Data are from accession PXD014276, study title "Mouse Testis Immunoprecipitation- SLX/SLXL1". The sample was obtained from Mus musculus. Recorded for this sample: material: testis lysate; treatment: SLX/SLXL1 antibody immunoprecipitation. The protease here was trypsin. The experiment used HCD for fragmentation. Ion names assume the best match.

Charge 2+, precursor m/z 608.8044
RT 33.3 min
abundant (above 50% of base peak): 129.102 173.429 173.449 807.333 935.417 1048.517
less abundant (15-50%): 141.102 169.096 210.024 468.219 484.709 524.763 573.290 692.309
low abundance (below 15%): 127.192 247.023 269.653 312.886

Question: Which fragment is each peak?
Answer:
ion	m/z
a2	141.102
b2	169.096
y7²⁺	468.219
y8²⁺	524.763
y9²⁺	573.290
y5	692.309
y6	807.333
y7	935.417
y8	1048.517

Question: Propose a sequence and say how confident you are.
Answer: APLKDEQEMR [99%]

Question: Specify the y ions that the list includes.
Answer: y5, y6, y7, y8 and y9.

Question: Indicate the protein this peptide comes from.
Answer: E3 ubiquitin-protein ligase MYCBP2 (Mycbp2, Q7TPH6), residues 3046 to 3055.